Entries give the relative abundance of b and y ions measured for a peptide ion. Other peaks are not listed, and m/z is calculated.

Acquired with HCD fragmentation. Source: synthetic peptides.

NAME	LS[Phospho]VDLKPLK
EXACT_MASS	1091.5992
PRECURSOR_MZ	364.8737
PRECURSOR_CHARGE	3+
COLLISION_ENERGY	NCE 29
# peak_mz,Height,Ion
147.113,36,y1
179.128,5,y3++
260.197,18,y2
281.090,4,b2
299.718,9,y5++
357.250,100,y3
485.345,22,y4
495.185,4,b4
598.429,21,y5
713.456,40,y6

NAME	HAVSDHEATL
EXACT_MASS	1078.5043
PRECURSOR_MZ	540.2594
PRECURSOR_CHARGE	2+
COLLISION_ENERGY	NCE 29
# peak_mz,Height,Ion
132.102,2,y1
209.103,34,b2
233.150,16,y2
308.172,5,b3
324.148,24,b6++
388.670,78,b7++
424.188,100,b8++
474.712,52,b9++
510.231,8,b5
570.288,2,y5
647.290,11,b6
772.347,3,y7
776.332,10,b7
847.369,9,b8
871.416,18,y8
942.453,13,y9

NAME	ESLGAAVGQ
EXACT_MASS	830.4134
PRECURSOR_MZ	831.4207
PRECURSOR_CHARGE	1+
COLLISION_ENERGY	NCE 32
# peak_mz,Height,Ion
147.076,41,y1
204.098,100,y2
217.082,28,b2
303.166,34,y3
330.166,23,b3
374.203,17,y4
387.187,38,b4
445.241,11,y5
458.225,64,b5
529.262,98,b6
628.330,22,b7